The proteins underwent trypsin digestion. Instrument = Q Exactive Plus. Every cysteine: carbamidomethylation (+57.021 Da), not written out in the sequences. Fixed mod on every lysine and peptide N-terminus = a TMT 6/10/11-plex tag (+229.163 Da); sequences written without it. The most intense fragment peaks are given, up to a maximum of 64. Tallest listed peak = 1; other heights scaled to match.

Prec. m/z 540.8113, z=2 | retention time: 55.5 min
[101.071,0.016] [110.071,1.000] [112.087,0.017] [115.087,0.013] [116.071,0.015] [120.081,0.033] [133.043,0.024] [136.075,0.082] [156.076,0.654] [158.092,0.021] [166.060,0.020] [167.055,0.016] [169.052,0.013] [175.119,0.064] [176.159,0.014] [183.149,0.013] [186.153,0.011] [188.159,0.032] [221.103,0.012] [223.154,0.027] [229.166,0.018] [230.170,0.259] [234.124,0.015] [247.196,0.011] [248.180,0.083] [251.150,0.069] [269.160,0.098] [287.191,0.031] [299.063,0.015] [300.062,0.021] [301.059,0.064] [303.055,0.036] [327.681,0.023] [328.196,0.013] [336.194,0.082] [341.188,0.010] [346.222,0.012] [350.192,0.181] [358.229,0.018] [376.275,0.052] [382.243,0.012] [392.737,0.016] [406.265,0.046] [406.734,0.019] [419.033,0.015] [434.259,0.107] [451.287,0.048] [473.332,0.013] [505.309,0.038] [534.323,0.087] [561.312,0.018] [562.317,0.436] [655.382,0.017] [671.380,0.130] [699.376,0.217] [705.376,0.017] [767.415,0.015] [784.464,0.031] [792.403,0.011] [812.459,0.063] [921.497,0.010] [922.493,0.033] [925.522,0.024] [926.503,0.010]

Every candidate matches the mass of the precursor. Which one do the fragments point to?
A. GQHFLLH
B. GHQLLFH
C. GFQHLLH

GFQHLLH, labeled C. Matched b and y fragment ions: 8 for A, 2 for B and 10 for C.

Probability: 95%
Identified fragments: {"156.076": "y1", "269.160": "y2", "382.243": "y3", "287.191": "b1", "434.259": "b2", "562.317": "b3", "699.376": "b4", "350.192": "b4^2+", "812.459": "b5", "406.734": "b5^2+", "251.150": "y2-H2O", "341.188": "b4-H2O^2+", "406.265": "a2", "534.323": "a3", "671.380": "a4", "784.464": "a5", "101.071": "Imm-Q", "110.071": "Imm-H", "120.081": "Imm-F", "230.170": "tag ion"}